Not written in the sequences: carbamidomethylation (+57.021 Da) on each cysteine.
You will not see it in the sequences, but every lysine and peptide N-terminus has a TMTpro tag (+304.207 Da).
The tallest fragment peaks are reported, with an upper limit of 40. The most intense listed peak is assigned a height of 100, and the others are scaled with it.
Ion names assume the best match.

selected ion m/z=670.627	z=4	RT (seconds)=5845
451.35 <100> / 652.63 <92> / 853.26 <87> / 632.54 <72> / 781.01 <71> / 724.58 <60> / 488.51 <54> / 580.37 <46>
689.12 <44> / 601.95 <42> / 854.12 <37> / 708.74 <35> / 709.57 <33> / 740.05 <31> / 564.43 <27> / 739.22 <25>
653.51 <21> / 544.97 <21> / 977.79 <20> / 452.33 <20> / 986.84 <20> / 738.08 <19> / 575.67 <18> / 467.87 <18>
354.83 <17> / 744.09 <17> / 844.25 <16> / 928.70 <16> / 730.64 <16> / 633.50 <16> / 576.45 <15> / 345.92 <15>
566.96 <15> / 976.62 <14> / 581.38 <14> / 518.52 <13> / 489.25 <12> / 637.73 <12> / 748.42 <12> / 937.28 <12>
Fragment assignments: 451.35 [y1+], 580.37 [y2+], 354.83 [y3++], 488.51 [y6++], 544.97 [y7++], 601.95 [y8++], 652.63 [y9++], 748.42 [b4+], 689.12 [b9++], 853.26 [b12++], 937.28 [b14++], 986.84 [b15++], 844.25 [b12-H2O++], 977.79 [b15-H2O++], 708.74 [y10++ or y3+], 452.33 [y1+ isotope], 581.38 [y2+ isotope]
Proposed sequence: IDSQWTDLLTNIPAVQEK, very likely, 90%
PTMs: only the fixed ones; Molecular formula: C108[13C]14H197N25[15N]4O37; Share of listed intensity explained: 52%; Backbone bonds with an ion: 9 of 17; Source protein: Nesprin-1 (SYNE1, Q8NF91); Residues: 6884-6901; Taxon: Homo sapiens; Neutral mass: 2678.479 Da; Residues whose order the peaks leave open: I1-Q4, W5-L9, P13-A14

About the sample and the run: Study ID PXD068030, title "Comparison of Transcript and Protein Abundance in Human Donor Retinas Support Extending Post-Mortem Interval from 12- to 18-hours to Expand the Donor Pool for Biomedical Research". The specimen is from Homo sapiens. Recorded for this sample: material: retina (macular punch inferior to fovea); mixed in multiplex: post-mortem interval 12 h and 18 h, 7 donors; fraction: high pH fraction 32% acetonitrile. The digestion used trypsin. Spectra were recorded on Orbitrap Eclipse using CID fragmentation. The fragment scans are low resolution (about ±0.5 m/z).